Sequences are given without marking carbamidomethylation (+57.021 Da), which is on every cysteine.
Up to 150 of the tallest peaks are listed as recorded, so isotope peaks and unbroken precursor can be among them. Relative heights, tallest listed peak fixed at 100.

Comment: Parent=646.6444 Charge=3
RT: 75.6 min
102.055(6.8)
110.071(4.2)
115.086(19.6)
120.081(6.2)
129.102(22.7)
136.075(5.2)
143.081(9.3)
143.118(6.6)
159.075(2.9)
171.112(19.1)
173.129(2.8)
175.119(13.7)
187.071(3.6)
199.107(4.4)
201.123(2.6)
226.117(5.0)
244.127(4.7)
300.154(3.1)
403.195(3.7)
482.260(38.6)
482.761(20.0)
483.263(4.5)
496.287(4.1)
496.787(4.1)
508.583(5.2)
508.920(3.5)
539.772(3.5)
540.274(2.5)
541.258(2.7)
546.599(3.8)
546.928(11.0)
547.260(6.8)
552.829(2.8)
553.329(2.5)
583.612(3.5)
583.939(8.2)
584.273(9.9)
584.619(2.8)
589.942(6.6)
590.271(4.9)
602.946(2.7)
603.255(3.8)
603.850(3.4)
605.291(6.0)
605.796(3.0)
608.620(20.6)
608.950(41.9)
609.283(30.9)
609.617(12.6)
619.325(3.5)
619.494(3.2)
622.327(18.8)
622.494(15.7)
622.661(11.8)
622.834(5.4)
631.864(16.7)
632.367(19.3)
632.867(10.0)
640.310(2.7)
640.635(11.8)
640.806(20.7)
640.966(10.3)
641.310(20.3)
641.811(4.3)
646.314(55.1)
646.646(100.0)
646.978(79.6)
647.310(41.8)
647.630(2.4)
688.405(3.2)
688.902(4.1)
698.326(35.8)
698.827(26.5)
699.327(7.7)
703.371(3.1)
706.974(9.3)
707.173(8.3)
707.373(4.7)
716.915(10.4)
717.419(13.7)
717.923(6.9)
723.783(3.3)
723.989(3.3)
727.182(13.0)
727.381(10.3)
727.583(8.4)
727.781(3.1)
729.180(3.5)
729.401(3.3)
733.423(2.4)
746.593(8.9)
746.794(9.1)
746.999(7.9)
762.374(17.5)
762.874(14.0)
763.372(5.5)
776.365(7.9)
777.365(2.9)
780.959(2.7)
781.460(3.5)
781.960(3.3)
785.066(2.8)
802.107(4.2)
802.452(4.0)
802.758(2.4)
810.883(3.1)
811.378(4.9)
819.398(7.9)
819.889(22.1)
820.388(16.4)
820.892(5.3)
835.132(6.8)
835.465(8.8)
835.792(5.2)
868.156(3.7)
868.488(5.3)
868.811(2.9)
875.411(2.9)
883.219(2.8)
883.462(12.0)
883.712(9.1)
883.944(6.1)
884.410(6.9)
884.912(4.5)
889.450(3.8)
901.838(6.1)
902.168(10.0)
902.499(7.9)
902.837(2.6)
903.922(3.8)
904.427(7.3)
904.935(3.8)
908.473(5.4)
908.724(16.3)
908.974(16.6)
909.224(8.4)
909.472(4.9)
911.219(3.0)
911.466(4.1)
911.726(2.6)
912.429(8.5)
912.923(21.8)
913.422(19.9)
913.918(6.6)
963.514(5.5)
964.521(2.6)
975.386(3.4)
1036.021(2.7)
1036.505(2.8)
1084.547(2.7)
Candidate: IGEN[+0.9840]KDAMDGWFRLER
Confidence: firm, 98%
Modified residues: deamidation on N4
Molecular formula: C84H128N24O27S
Theoretical neutral mass: 1936.9101 Da
Backbone bonds with an ion: 10 of 15
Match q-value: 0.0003
Precursor neutral mass: 1936.911 Da
Residues the ladder does not order: G10-E15
Assigned peaks: 175.119 = y1; 963.514 = y7; 482.260 = y7^2; 539.772 = y8^2; 605.291 = y9^2; 640.806 = y10^2; 698.326 = y11^2; 762.374 = y12^2; 819.889 = y13^2; 546.928 = y13^3; 884.410 = y14^2; 589.942 = y14^3; 912.923 = y15^2; 608.950 = y15^3; 171.112 = b2; 300.154 = b3; 810.883 = y13-H2O^2; 811.378 = y13-NH3^2; 875.411 = y14-H2O^2; 143.118 = a2; 640.635 = parent-H2O^3; 646.646 = parent^3; 102.055 = immonium E; 120.081 = immonium F; 482.761 = y7^2 13C; 483.263 = y7^2 13C2; 540.274 = y8^2 13C; 547.260 = y13^3 13C; 605.796 = y9^2 13C; 609.283 = y15^3 13C; 609.617 = y15^3 13C2; 640.966 = parent-H2O^3 13C; 641.310 = y10^2 13C; 641.811 = y10^2 13C2; 646.978 = parent^3 13C; 647.310 = parent^3 13C2; 698.827 = y11^2 13C; 699.327 = y11^2 13C2; 762.874 = y12^2 13C; 763.372 = y12^2 13C2; 820.388 = y13^2 13C; 820.892 = y13^2 13C2; 884.912 = y14^2 13C; 913.422 = y15^2 13C; 913.918 = y15^2 13C2; 964.521 = y7 13C

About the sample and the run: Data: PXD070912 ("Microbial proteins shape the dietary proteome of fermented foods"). The sample: material: tempeh; extract: SDS lysate, S-Trap tryptic peptides. Digest: trypsin. Acquisition: HCD on Orbitrap Exploris 480.